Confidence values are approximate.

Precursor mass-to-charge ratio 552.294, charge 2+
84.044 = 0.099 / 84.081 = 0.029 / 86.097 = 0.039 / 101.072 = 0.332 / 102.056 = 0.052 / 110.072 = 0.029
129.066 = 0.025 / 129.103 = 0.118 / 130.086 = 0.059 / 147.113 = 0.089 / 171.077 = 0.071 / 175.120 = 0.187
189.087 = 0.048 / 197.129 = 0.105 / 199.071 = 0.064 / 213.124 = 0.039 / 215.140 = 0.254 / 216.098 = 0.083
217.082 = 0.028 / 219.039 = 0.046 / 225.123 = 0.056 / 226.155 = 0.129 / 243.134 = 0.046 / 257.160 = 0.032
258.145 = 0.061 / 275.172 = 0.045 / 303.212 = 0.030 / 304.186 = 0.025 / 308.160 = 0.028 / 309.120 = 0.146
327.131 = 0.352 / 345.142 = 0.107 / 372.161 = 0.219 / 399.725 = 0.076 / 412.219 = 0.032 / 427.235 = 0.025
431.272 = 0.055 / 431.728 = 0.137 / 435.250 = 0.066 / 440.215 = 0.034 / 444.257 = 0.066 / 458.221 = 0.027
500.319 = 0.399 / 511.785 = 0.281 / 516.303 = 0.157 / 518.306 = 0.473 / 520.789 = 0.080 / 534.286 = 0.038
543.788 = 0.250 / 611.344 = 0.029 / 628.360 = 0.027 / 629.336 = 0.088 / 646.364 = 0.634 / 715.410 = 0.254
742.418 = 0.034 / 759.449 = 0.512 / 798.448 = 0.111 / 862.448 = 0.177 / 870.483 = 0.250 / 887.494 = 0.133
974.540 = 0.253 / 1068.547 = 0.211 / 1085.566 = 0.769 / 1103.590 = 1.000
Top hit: ESQLQSQKR - 99%
Explained intensity: 44%
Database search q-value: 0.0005
Protein: Unconventional myosin-Va (MYO5A, Q9Y4I1)
Residues: 1350-1358
Species: Homo sapiens
Residues the ladder does not order: none
Ions assigned: 175.120 [y1], 303.212 [y2], 431.272 [y3], 518.306 [y4], 646.364 [y5], 759.449 [y6], 887.494 [y7], 444.257 [y7^2+], 974.540 [y8], 217.082 [b2], 345.142 [b3], 458.221 [b4], 628.360 [y5-H2O], 629.336 [y5-NH3], 742.418 [y6-NH3], 870.483 [y7-NH3], 435.250 [y7-H2O^2+], 199.071 [b2-H2O], 327.131 [b3-H2O], 440.215 [b4-H2O], 102.056 [a1], 189.087 [a2], 543.788 [parent-NH3^2+], 84.044 [imm E-H2O], 84.081 [imm K-NH3], 86.097 [imm L/I], 101.072 [imm Q]

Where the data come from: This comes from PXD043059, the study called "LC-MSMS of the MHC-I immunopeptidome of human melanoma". In terms of species, the sample is from Homo sapiens. Sample conditions: extract: MHC class I immunoprecipitated peptides. No enzymatic digestion preceded the measurement of these peptides. What were the spectra measured on? orbitrap.